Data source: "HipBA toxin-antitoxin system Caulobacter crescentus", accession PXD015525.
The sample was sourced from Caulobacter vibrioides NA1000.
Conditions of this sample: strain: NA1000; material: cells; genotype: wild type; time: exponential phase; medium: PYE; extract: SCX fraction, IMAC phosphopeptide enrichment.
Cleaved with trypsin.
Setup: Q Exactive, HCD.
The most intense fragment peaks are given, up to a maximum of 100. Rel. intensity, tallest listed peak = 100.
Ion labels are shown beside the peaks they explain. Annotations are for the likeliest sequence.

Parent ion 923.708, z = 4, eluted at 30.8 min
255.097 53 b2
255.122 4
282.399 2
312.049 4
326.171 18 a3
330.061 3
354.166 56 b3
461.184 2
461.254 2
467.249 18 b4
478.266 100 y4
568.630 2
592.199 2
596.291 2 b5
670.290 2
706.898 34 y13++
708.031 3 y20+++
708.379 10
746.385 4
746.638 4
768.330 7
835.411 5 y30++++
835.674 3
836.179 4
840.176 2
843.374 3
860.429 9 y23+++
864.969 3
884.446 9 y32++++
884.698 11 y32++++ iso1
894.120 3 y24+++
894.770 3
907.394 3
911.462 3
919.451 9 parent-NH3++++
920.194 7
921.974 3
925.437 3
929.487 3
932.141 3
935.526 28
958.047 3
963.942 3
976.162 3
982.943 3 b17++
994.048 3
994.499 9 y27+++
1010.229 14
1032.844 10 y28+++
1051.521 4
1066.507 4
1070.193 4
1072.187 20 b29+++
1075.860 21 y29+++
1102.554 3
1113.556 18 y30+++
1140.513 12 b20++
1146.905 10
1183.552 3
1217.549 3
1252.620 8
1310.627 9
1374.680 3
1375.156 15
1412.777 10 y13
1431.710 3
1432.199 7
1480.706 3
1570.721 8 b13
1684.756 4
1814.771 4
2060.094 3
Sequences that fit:
  (fo)-EPVLEDGMLTWRDGAHESLDPAIVRPVSDPFSK - 40%
Observed mass: 3690.803 Da